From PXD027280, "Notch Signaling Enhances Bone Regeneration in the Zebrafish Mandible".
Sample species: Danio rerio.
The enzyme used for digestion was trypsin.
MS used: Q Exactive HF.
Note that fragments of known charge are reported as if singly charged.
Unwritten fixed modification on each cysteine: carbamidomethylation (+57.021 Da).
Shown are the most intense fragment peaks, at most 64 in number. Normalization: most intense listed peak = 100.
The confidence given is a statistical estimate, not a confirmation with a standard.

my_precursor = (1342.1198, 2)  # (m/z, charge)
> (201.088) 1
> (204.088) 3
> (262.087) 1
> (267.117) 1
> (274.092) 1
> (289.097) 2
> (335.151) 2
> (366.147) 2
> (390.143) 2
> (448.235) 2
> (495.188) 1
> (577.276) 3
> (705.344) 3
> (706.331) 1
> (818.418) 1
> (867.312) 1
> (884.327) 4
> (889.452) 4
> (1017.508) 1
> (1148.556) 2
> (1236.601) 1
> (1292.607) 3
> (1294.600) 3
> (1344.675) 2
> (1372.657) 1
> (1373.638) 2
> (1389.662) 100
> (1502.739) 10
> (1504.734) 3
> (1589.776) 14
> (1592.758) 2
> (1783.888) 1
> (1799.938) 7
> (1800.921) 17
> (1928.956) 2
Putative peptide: YMAETCQPLSLPGSMQALQELCR
Chance of being right: 0.99
Alternative assignments: none
Modifications: only the fixed ones; Molecular formula: C112H183N31O37S4; Mass error: -0.9 ppm; Backbone bonds with an ion: 15 of 22; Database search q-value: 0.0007; Source protein: Troponin I type 2a (Skeletal, fast), tandem duplicate 1 isoform X1 (tnni2a.1, A0AC58IV62); Species: Danio rerio; Observed mass: 2682.225 Da; Order not shown by the fragments: Y1-A3, T5-Q7, P8-L9, G13-S14, C22-R23
Peaks accounted for: y2 +CR (335.151), y3 +L (448.235), y4 +E (577.276), y5 +Q (705.344), y6 +L (818.418), y7 +A (889.452), y8 +Q (1017.508), y9 +M (1148.556), y11 +GS (1292.607), y12 +P (1389.662), y13 +L (1502.739), y14 +S (1589.776), y16 +PL (1799.938), b3 +YMA (366.147), b4 +E (495.188), b7 +TCQ (884.327), b11 (1294.600), y12-NH3 (1372.657), b7-NH3 (867.312), b12-H2O (1373.638), a2 (267.117), internal-AE (201.088), internal-TC (262.087), internal-CQ (289.097), internal-TCQ (390.143)